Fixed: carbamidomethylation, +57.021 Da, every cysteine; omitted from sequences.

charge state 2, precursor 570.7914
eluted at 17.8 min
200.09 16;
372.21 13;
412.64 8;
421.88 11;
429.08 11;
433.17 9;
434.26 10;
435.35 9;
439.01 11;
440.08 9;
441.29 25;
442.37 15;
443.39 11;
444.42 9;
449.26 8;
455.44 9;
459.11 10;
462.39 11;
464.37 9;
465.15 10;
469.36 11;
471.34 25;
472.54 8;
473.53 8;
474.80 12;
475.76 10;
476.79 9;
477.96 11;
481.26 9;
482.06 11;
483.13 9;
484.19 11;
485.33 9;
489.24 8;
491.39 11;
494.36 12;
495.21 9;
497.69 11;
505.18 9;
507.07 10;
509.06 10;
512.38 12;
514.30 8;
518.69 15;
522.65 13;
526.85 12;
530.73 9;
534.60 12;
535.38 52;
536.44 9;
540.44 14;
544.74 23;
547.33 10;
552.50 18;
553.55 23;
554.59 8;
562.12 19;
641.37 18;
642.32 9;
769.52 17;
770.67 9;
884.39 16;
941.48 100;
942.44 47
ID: AKGDQTVHER
Confidence: almost certain
Molecular formula: C46H77N17O17
Matched intensity: 36%
Cleavages seen: 7 of 9
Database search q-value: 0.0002
Order taken from the database: H8-R10
Fragment matches:
m/z 941.48: y8
m/z 535.38: y9(2+)
m/z 942.44: y8 iso1
m/z 441.29: y3
m/z 641.37: y5
m/z 769.52: y6
m/z 200.09: b2
m/z 884.39: y7
m/z 540.44: y4
m/z 372.21: b4
m/z 770.67: y6 iso1
m/z 642.32: y5 iso1

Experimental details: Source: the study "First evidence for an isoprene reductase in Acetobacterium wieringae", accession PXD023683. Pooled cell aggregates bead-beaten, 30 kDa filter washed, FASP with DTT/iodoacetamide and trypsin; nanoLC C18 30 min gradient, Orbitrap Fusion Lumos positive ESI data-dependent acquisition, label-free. Enzymatic digestion was performed using trypsin. Spectra were recorded on Orbitrap Fusion Lumos using HCD fragmentation. Expect fragment mass errors of up to 0.5 m/z.